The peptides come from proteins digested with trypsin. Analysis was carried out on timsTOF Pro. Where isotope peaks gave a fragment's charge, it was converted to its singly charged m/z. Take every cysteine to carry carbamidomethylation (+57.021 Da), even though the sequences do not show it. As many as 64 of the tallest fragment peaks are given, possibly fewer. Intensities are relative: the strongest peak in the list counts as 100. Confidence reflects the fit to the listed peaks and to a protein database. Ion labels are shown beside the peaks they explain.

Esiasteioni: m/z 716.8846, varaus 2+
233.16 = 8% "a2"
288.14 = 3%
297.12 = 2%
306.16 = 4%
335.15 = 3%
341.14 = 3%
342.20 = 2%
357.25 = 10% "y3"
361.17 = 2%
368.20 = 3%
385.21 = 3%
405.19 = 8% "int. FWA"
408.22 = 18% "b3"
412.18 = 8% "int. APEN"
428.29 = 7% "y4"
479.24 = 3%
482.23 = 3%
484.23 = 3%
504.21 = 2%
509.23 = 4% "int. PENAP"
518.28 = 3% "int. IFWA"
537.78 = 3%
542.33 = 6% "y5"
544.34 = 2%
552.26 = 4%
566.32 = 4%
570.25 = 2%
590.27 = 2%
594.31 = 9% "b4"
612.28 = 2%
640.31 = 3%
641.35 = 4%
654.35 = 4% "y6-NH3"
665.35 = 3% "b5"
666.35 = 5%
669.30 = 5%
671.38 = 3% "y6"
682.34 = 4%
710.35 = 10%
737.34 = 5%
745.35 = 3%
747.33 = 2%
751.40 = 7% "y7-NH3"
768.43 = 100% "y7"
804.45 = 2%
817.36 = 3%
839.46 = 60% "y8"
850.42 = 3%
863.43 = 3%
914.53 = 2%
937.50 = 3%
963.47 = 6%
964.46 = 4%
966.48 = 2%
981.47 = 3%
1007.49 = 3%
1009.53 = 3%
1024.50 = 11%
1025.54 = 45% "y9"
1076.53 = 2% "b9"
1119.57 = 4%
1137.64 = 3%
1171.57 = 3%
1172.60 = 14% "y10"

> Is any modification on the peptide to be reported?
No modification to report.

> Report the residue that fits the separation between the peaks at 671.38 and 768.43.
They sit 97.05 apart, and that matches proline (P) (residue mass 97.05).

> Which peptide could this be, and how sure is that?
FIFWAPENAPLK, very high, 99%